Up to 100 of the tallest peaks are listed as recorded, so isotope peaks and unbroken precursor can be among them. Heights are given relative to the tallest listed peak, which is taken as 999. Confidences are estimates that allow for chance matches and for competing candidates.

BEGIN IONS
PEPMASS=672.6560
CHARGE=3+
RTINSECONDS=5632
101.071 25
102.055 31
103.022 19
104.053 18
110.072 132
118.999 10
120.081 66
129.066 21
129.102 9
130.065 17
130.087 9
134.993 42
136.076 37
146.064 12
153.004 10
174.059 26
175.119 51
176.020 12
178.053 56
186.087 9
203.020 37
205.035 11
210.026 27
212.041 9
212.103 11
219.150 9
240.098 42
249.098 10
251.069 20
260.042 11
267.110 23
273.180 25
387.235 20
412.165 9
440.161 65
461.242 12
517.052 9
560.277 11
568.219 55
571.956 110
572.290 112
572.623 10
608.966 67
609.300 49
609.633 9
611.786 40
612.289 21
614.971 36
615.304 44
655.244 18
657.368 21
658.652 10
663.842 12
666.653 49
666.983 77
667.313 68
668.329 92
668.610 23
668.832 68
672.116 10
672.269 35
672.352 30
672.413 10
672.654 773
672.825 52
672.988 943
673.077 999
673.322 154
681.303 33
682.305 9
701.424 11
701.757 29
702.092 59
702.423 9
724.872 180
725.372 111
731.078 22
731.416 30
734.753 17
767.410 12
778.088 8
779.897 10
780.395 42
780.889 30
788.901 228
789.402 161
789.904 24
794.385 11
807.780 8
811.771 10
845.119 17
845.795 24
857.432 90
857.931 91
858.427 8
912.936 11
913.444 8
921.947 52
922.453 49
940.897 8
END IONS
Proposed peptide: [Acetyl]-MEHQLLC[Carbamidomethyl]C[Carbamidomethyl]EVETIRR [0.99]
Modifications: acetylation on the N-terminus, carbamidomethylation on C7 and carbamidomethylation on C8
Monoisotopic mass: 2014.9387 Da
Bond coverage: 9 of 14
From protein: G1/S-specific cyclin-D1 (CCND1, P24385)
Protein positions: 1-15
Taxon: Homo sapiens
Stretches of unproven order: C7-E9, V10-E11, T12-R14
Peak labels:
175.119 → y1
273.180 → y4++
387.235 → y6++
611.786 → y9++
668.329 → y10++
724.872 → y11++
788.901 → y12++
857.432 → y13++
571.956 → y13+++
921.947 → y14++
614.971 → y14+++
174.059 → b1
440.161 → b3
568.219 → b4
681.303 → b5
794.385 → b6
657.368 → y5-NH3
779.897 → y12-H2O++
780.395 → y12-NH3++
146.064 → a1
412.165 → a3
666.653 → precursor-H2O+++
666.983 → precursor-NH3+++
672.654 → precursor+++
249.098 → int. EH-H2O
267.110 → int. EH
101.071 → imm Q
102.055 → imm E
104.053 → imm M
110.072 → imm H
572.290 → y13+++ isotope
572.623 → y13+++ 2nd isotope
612.289 → y9++ isotope
615.304 → y14+++ isotope
667.313 → precursor-NH3+++ isotope
668.832 → y10++ isotope
672.988 → precursor+++ isotope
673.322 → precursor+++ 2nd isotope
682.305 → b5 isotope
725.372 → y11++ isotope
789.402 → y12++ isotope
789.904 → y12++ 2nd isotope
857.931 → y13++ isotope
858.427 → y13++ 2nd isotope
922.453 → y14++ isotope

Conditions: Material from Homo sapiens was analysed. Recorded for this sample: strain: U2OS; material: cells; method: Q Exactive HF. The digesting enzyme was trypsin. Peptide fragmentation: HCD.